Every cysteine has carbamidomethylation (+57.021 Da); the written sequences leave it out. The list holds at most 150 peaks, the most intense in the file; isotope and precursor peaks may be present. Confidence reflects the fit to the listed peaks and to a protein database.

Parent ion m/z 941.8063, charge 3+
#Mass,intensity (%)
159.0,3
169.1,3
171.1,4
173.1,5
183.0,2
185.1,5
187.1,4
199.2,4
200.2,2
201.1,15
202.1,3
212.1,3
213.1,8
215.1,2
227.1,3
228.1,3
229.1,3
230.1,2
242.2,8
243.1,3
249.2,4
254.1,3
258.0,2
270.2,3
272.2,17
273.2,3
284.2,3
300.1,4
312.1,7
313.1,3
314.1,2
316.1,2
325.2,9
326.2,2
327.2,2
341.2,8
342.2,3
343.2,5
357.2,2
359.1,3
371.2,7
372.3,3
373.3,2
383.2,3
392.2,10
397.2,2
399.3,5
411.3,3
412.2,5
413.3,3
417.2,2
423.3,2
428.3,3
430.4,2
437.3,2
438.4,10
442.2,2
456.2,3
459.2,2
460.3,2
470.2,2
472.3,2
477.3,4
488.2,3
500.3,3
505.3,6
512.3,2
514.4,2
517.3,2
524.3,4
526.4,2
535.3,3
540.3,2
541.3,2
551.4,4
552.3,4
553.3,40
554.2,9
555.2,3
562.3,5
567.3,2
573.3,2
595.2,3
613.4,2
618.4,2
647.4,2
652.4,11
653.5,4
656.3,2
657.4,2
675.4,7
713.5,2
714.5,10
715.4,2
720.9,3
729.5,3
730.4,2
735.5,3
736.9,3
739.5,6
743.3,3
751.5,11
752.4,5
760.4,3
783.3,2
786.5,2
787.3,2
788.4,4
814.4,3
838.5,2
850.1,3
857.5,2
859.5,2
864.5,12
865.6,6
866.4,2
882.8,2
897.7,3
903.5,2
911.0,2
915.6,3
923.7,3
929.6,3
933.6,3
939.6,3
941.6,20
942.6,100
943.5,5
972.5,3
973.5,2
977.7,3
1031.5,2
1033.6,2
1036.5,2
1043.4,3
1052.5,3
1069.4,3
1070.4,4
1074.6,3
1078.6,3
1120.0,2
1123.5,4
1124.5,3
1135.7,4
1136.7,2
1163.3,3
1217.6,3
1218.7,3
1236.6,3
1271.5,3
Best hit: AEAVESAQAGDK[Label:13C(6)15N(2)]CDFTGTLIVVPDVSK[Label:13C(6)15N(2)]
ID confidence: confident
Molecular formula: C108[13C]12H195N27[15N]4O44S; Monoisotopic mass: 2822.3979 Da; Precursor mass error: -0.3 ppm; Species: Homo sapiens; Precursor neutral mass: 2822.397 Da; Residues the ladder does not order: A1-E2, S6-A9, G10-F15, S26-K27
What each peak is: 242.2: y2, 341.2: y3, 171.1: y3^2+, 456.2: y4, 553.3: y5, 652.4: y6, 751.5: y7, 864.5: y8, 977.7: y9, 1078.6: y10, 1135.7: y11, 1236.6: y12, 201.1: b2, 272.2: b3, 371.2: b4, 500.3: b5, 857.5: b9, 535.3: y5-H2O, 254.1: b3-H2O, 173.1: a2, 343.2: a4, 554.2: y5 isotope, 653.5: y6 isotope, 752.4: y7 isotope, 865.6: y8 isotope, 1136.7: y11 isotope

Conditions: Sample species: Homo sapiens. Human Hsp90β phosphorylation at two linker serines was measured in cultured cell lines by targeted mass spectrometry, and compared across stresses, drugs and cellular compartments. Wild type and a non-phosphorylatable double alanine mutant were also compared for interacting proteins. For these measurements the instrument was Orbitrap Fusion. Fragment masses are of low resolution, good to about 0.5 m/z.